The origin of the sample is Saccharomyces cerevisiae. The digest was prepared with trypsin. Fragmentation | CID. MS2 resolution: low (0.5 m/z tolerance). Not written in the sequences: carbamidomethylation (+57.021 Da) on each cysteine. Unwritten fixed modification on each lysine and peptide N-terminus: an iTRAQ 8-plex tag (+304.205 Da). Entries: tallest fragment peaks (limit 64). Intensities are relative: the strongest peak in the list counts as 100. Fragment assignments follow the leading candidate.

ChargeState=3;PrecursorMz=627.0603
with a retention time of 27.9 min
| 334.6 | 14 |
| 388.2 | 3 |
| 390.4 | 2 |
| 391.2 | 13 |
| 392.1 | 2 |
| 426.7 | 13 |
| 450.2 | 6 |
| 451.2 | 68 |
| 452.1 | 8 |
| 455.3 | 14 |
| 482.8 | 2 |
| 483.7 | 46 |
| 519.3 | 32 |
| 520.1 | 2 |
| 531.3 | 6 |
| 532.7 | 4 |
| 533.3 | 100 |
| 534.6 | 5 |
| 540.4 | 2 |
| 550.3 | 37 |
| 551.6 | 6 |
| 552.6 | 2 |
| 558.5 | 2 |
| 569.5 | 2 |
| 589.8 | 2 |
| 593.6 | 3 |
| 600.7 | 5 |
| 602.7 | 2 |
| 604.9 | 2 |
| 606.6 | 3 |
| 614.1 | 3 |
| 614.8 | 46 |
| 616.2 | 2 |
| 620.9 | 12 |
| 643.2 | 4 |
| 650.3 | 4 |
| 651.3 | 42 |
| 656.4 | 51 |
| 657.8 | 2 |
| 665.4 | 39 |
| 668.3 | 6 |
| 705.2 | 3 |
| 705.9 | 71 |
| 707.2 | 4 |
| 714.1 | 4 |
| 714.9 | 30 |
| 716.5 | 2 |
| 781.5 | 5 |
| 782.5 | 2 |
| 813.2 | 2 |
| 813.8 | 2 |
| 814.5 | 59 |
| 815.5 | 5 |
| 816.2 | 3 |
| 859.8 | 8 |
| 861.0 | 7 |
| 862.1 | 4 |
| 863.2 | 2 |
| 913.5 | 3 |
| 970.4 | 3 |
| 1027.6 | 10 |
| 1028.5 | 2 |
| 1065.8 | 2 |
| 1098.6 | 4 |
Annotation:
ion	m/z
y1 +K	451.2
y2 +V	550.3
y3 +T	651.3
y4 +Y	814.5
y5 +V	913.5
y7 +GG	1027.6
y8 +A	1098.6
b2 +LL	531.3
b3 +H	668.3
b3++	334.6
b4 +I	781.5
b4++	391.2
b5++ +A	426.7
b6++ +G	455.3
b7++ +G	483.7
b8++ +V	533.3
b9++ +Y	614.8
b10++ +T	665.4
b11++ +V	714.9
b10-H2O++	656.4
b11-H2O++	705.9
prec-H2O+++	620.9
y1 isotope	452.1
b4 isotope	782.5
y4 isotope	815.5
y7 isotope	1028.5
Candidate: LLHIAGGVYTVK (0.99)
Modified residues: only the fixed ones
Elemental formula: C74[13C]14H147N21[15N]2O21
Mass error: +2.0 ppm
Backbone bonds with an ion: 10 of 11
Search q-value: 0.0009
Neutral mass: 1878.159 Da
Specificity: one end was not made by the enzyme